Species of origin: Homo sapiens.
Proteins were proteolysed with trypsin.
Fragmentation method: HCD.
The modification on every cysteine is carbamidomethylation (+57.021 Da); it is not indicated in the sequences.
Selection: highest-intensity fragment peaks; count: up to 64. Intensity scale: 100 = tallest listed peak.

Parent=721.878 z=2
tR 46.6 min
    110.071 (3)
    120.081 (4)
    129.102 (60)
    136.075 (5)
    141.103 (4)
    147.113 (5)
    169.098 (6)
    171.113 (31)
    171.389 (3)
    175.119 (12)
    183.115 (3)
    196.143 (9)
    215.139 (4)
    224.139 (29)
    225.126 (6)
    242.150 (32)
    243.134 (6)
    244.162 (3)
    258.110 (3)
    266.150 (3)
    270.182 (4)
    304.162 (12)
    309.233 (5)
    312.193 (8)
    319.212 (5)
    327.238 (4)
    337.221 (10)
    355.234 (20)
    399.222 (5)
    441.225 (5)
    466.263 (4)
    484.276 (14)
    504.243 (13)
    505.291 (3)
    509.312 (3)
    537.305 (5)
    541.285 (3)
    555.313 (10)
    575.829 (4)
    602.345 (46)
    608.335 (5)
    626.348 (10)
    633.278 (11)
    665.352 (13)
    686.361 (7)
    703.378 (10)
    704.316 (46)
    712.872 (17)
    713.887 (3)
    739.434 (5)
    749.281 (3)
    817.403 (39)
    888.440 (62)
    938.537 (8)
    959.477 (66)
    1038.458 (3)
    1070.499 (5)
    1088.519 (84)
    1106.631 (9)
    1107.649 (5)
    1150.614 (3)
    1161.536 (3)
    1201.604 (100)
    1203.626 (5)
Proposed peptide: [Acetyl]-AKLEAAIAEAEER
Posterior probability: 99%
Molecular formula: C61H103N17O23 | Calculated mass: 1441.7413 Da | Neutral mass: 1441.741 Da
Peak identities:
175.119: y1
215.139: int LE-CO
224.139: b2-H2O
225.126: b2-NH3
242.150: b2
243.134: int LE
304.162: y2
327.238: a3
337.221: b3-H2O
355.234: b3
466.263: b4-H2O
484.276: b4
504.243: y4
537.305: b5-H2O
555.313: b5
608.335: b6-H2O
626.348: b6
633.278: y5
665.352: y12 2+
704.316: y6
712.872: prec-H2O 2+
739.434: b7
817.403: y7
888.440: y8
959.477: y9
1070.499: y10-H2O
1088.519: y10
1201.604: y11